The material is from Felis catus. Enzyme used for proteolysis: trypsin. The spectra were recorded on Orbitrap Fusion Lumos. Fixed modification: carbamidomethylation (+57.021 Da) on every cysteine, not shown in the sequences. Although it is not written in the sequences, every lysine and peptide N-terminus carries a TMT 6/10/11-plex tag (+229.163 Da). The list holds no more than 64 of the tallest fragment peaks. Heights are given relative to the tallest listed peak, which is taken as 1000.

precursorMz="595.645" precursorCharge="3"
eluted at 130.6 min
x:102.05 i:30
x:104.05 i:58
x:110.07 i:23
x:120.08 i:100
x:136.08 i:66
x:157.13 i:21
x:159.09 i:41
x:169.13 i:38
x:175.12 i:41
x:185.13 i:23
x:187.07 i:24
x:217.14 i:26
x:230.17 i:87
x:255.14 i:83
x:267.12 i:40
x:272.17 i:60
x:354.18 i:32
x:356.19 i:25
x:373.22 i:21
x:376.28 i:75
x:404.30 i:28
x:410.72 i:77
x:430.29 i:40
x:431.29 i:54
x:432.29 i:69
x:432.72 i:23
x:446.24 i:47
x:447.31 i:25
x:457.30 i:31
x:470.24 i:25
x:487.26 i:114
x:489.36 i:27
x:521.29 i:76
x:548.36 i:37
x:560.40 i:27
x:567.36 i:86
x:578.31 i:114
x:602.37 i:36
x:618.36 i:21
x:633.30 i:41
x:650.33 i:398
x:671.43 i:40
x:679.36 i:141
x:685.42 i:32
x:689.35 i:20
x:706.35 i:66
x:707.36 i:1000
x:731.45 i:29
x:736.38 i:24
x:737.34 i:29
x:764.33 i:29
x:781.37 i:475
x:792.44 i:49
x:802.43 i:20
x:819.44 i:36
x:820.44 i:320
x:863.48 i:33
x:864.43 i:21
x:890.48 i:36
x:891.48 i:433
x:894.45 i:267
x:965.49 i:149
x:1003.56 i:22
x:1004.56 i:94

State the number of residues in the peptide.
Number of residues: 14.

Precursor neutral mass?
First m/z − 1.00728, then × 3: 1783.913 Da.

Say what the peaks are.
175.12 (y1); 272.17 (y2); 373.22 (y3); 487.26 (y4); 650.33 (y5); 781.37 (y6); 894.45 (y7); 965.49 (y8); 706.35 (y12²⁺); 521.29 (b3); 578.31 (b4); 707.36 (b5); 820.44 (b6); 891.48 (b7); 1004.56 (b8); 255.14 (y2-NH3); 356.19 (y3-NH3); 470.24 (y4-NH3); 633.30 (y5-NH3); 764.33 (y6-NH3); 689.35 (b5-H2O); 802.43 (b6-H2O); 679.36 (a5); 792.44 (a6); 863.48 (a7); 157.13 (int(LA-CO)); 185.13 (int(LA)); 187.07 (int(GE)); 102.05 (immonium E); 104.05 (immonium M); 120.08 (immonium F); 136.08 (immonium Y); 230.17 (intact tag)

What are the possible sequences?
GSFGELALMYNTPR (99%)

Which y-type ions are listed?
y1, y2, y3, y4, y5, y6, y7, y8 and y12.

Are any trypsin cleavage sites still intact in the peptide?
None present.

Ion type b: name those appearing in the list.
b3, b4, b5, b6, b7 and b8.

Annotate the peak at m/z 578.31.
At m/z 578.31: b4, corresponding to the first 4 residues (GSFG), charge 1+.